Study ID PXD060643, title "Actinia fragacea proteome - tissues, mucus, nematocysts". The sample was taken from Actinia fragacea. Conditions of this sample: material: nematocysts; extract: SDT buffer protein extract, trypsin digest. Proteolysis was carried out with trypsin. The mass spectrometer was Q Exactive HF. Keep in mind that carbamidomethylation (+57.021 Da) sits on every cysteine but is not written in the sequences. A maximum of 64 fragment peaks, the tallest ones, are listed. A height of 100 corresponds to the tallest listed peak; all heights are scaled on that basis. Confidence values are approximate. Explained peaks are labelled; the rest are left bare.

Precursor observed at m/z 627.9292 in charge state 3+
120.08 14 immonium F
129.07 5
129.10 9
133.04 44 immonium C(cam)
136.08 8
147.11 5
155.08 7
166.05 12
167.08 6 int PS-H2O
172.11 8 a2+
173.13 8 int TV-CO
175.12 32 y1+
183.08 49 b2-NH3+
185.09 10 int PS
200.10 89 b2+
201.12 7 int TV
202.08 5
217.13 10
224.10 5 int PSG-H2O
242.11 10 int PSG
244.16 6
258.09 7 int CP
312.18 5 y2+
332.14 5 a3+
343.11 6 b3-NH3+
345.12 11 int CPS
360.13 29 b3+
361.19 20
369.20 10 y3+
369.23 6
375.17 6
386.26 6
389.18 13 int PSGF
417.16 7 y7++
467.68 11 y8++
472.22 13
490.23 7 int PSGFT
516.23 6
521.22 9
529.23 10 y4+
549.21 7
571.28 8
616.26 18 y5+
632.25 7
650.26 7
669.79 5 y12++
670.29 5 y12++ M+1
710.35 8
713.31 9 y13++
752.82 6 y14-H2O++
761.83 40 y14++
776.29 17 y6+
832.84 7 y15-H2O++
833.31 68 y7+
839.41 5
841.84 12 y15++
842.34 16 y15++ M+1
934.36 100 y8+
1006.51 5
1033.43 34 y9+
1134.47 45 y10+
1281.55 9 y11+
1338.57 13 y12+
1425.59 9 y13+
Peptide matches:
  AQCPSGFTVTGCSCGHR	0.99
Modified residues: only the fixed ones
Elemental formula: C74H116N26O26S3
Mass error: -3.1 ppm
Explained intensity: 82%
Cleavages seen: 15 of 16
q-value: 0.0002
Neutral mass: 1880.766 Da
Order not fixed by the main ion series: A1-Q2